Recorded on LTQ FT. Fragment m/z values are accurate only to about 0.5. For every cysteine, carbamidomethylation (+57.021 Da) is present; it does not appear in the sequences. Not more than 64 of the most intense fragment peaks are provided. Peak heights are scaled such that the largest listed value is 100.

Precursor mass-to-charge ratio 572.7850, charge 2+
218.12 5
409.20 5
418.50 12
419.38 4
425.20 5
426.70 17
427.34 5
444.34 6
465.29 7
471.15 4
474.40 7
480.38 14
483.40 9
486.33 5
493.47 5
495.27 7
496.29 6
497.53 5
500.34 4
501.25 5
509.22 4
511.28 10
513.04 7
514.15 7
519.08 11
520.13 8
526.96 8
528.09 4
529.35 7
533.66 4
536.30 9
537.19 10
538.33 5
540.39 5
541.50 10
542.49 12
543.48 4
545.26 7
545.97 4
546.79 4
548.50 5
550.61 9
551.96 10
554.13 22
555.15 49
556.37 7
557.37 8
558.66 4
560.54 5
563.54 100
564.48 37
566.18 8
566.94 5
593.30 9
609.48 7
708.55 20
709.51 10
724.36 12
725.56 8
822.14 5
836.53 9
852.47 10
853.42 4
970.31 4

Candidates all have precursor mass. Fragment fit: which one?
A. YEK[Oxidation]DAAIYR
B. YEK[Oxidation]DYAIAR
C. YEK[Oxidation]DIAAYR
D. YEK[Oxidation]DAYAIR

C; YEK[Oxidation]DIAAYR. b and y ions matched in the spectrum: 6 for A, 6 for B, 8 for C and 6 for D.

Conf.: near certain
Explained peaks:
426.70: y7^2
480.38: y4
563.54: precursor-18^2
593.30: y5
708.55: y6
709.51: y6 13C
852.47: y7
853.42: y7 13C